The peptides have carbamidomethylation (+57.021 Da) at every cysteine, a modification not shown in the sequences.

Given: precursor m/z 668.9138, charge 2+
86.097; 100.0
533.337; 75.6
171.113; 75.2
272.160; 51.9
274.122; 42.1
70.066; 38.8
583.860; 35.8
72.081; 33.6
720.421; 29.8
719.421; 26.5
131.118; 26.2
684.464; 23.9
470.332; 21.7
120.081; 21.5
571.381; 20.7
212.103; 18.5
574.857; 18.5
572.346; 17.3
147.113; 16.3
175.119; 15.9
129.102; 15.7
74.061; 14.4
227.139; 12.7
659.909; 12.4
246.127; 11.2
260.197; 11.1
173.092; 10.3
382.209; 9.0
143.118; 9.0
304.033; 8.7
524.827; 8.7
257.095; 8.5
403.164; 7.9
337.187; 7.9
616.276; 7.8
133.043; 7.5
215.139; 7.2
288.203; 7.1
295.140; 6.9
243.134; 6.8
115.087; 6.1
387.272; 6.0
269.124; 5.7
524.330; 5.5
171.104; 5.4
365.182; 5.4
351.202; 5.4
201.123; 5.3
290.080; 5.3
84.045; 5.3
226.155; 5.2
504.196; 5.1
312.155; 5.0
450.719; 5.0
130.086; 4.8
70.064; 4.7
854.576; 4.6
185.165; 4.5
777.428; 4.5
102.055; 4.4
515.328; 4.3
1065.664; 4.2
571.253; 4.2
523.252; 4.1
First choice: VATPNGLITPIIK (almost certain, 99%)
Elemental formula: C62H109N15O17; Precursor mass error: +0.3 ppm; Backbone bonds with an ion: 8 of 12; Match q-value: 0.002; Protein's organism: Cryptococcus neoformans; Observed mass: 1335.813 Da; Termini: one end was not made by the enzyme
Fragment ions:
86.097; 100.0 = Imm-L/I
533.337; 75.6 = y10++
171.113; 75.2 = b2+
272.160; 51.9 = b3+
274.122; 42.1 = n/a
70.066; 38.8 = Imm-P
583.860; 35.8 = y11++
72.081; 33.6 = Imm-V
720.421; 29.8 = n/a
719.421; 26.5 = n/a
131.118; 26.2 = n/a
684.464; 23.9 = y6+
470.332; 21.7 = y4+
120.081; 21.5 = n/a
571.381; 20.7 = y5+
212.103; 18.5 = int PN
574.857; 18.5 = y11-H2O++
572.346; 17.3 = n/a
147.113; 16.3 = y1+
175.119; 15.9 = n/a
129.102; 15.7 = y1-H2O+
74.061; 14.4 = Imm-T
227.139; 12.7 = n/a
659.909; 12.4 = p-H2O++
246.127; 11.2 = n/a
260.197; 11.1 = y2+
173.092; 10.3 = int AT
382.209; 9.0 = int PNGL
143.118; 9.0 = a2+
304.033; 8.7 = n/a
524.827; 8.7 = y10-NH3++
257.095; 8.5 = n/a
403.164; 7.9 = n/a
337.187; 7.9 = n/a
616.276; 7.8 = n/a
133.043; 7.5 = n/a
215.139; 7.2 = int IT
288.203; 7.1 = n/a
295.140; 6.9 = n/a
243.134; 6.8 = n/a
115.087; 6.1 = n/a
387.272; 6.0 = n/a
269.124; 5.7 = int PNG
524.330; 5.5 = y10-H2O++
171.104; 5.4 = n/a
365.182; 5.4 = n/a
351.202; 5.4 = b4-H2O+
201.123; 5.3 = n/a
290.080; 5.3 = n/a
84.045; 5.3 = n/a
226.155; 5.2 = n/a
504.196; 5.1 = n/a
312.155; 5.0 = n/a
450.719; 5.0 = n/a
130.086; 4.8 = y1-NH3+
70.064; 4.7 = n/a
854.576; 4.6 = y8+
185.165; 4.5 = n/a
777.428; 4.5 = n/a
102.055; 4.4 = n/a
515.328; 4.3 = n/a
1065.664; 4.2 = y10+
571.253; 4.2 = n/a
523.252; 4.1 = b6-NH3+

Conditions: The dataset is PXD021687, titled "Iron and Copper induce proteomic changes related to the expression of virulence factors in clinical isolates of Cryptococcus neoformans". Sample organism: Cryptococcus neoformans VNI. Sample details: strain: clinical isolate 2807 (VNI); material: cytoplasmic protein extract of yeast cells; medium: minimal medium. Proteins were cut into peptides with trypsin. MS/MS acquired on Q Exactive HF.